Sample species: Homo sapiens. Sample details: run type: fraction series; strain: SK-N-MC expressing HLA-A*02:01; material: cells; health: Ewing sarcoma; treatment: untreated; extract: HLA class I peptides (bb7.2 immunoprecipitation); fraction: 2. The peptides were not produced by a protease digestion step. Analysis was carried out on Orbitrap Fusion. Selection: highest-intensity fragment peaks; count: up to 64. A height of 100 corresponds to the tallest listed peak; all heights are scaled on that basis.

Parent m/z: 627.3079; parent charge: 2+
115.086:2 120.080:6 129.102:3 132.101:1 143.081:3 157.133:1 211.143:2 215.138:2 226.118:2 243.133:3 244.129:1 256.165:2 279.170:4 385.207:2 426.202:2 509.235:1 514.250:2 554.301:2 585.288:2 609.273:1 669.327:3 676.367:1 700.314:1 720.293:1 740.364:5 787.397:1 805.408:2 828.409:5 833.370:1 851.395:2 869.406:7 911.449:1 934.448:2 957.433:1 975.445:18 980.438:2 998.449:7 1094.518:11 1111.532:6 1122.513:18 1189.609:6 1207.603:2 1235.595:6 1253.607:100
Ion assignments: 132.10 = y1 | 279.17 = y2 | 426.20 = y3 | 554.30 = y4 | 669.33 = y5 | 740.36 = y6 | 869.41 = y7 | 998.45 = y8 | 1111.53 = y9 | 143.08 = b2 | 256.17 = b3 | 385.21 = b4 | 514.25 = b5 | 585.29 = b6 | 700.31 = b7 | 828.41 = b8 | 975.45 = b9 | 1122.51 = b10 | 676.37 = y6-CH4SO | 805.41 = y7-CH4SO | 851.40 = y7-H2O | 934.45 = y8-CH4SO | 980.44 = y8-H2O | 911.45 = b9-CH4SO | 957.43 = b9-H2O | 115.09 = a2 | 1094.52 = a10 | 1253.61 = parent | 215.14 = int(LE-CO) | 243.13 = int(LE) | 244.13 = int(DK) | 120.08 = imm F
Best hit: AALEEADKM[+15.9949]FL
Assignment confidence: 99%
Other contenders: none close
Molecular formula: C55H88N12O19S | Mass error: +0.2 ppm | Matched intensity: 89% | Bonds covered: 9 of 10 | From protein: EP300-interacting inhibitor of differentiation 1 (EID1, Q9Y6B2) | Protein's organism: Homo sapiens